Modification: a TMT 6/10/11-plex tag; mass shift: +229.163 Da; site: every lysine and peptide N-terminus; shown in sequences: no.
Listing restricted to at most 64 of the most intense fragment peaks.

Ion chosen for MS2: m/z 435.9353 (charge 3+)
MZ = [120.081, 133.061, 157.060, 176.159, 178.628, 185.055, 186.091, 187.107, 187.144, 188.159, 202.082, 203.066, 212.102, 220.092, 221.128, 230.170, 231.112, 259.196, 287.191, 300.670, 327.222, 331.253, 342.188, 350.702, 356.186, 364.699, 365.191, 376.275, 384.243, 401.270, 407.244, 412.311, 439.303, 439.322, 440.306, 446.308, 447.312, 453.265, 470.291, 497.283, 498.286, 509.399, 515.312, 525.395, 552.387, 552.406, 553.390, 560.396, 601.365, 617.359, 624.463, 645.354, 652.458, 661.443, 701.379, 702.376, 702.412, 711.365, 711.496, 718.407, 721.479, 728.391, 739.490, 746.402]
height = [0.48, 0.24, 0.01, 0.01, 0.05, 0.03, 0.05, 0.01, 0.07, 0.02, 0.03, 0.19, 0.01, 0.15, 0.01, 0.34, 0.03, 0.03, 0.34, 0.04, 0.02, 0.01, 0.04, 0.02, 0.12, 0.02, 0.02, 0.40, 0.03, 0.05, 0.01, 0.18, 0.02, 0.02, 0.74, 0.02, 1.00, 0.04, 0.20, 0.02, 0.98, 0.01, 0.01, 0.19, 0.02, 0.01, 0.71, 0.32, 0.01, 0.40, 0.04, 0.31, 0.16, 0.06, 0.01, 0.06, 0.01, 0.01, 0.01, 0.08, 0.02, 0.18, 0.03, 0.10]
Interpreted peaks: 376.275 is y1; 447.312 is y2; 560.396 is y3; 661.443 is y4; 287.191 is b1; 384.243 is b2; 498.286 is b3; 645.354 is b4; 746.402 is b5; 453.265 is y6-NH3(2+); 728.391 is b5-H2O; 259.196 is a1; 470.291 is a3; 617.359 is a4; 718.407 is a5; 212.102 is int(PN); 120.081 is imm. F; 230.170 is intact tag
Proposed sequence: GPNFTIAK
Confidence: 99%
Not ruled out: -
Modified residues: only the fixed ones; Calculated monoisotopic mass: 1304.7858 Da; Error: -1.3 ppm; Bonds covered: 7 of 7; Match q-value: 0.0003; Measured neutral mass: 1304.784 Da

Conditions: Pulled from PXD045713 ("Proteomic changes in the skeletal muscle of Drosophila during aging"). The sample material stems from Drosophila melanogaster. Recorded for this sample: run type: fraction series; strain: w1118; material: thorax (skeletal muscle), male; mixed conditions: age 1 week and 8 weeks; fraction: 4. Proteins were digested with trypsin. Instrument: Orbitrap Fusion; fragmentation: HCD.